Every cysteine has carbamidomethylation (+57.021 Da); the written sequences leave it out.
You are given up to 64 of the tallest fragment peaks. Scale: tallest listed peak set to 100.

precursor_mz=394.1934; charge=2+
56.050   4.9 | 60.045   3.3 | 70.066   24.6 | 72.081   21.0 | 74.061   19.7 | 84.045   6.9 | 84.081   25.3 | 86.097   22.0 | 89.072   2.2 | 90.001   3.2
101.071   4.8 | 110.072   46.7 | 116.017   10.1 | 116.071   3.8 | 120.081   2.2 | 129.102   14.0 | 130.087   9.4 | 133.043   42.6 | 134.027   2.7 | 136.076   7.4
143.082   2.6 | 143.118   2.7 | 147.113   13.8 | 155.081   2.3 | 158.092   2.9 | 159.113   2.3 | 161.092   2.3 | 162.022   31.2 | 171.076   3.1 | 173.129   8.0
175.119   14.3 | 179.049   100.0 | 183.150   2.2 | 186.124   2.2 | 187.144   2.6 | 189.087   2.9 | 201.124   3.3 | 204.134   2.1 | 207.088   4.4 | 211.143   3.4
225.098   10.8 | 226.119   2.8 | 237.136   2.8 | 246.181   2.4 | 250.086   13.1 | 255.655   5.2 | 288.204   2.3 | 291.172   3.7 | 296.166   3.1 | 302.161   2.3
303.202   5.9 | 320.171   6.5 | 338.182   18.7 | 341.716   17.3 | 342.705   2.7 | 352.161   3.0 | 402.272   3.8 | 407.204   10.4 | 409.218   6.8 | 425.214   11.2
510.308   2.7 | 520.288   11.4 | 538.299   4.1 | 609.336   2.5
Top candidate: TVHSLAC (98%)
PTMs: only the fixed ones
Elemental formula: C32H54N10O11S
Calculated monoisotopic mass: 786.3694 Da
Mass error: +3.6 ppm
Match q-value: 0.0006
Organism: Homo sapiens
Precursor neutral mass: 786.372 Da
Peptide ends: one end was not made by the enzyme
Labelled peaks:
* 179.05 = y1
* 250.09 = y2
* 201.12 = b2
* 338.18 = b3
* 425.21 = b4
* 538.30 = b5
* 609.34 = b6
* 320.17 = b3-H2O
* 407.20 = b4-H2O
* 520.29 = b5-H2O
* 296.17 = b6-H2O^2+
* 74.06 = a1
* 173.13 = a2
* 207.09 = internal HS-H2O
* 225.10 = internal HS
* 237.14 = internal VH
* 409.22 = internal HSLA
* 60.05 = imm S
* 72.08 = imm V
* 86.10 = imm L/I
* 110.07 = imm H
* 133.04 = imm C(cam)

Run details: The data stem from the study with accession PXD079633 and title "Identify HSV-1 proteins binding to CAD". Organism(s): Homo sapiens. Sample details: strain: HEK293T; material: cell lysate; genotype: overexpression of Flag-tagged CAD; treatment: HSV-1 infection. Peptides were generated by digestion with trypsin. Instrument used: Q Exactive. Fragmentation used: HCD.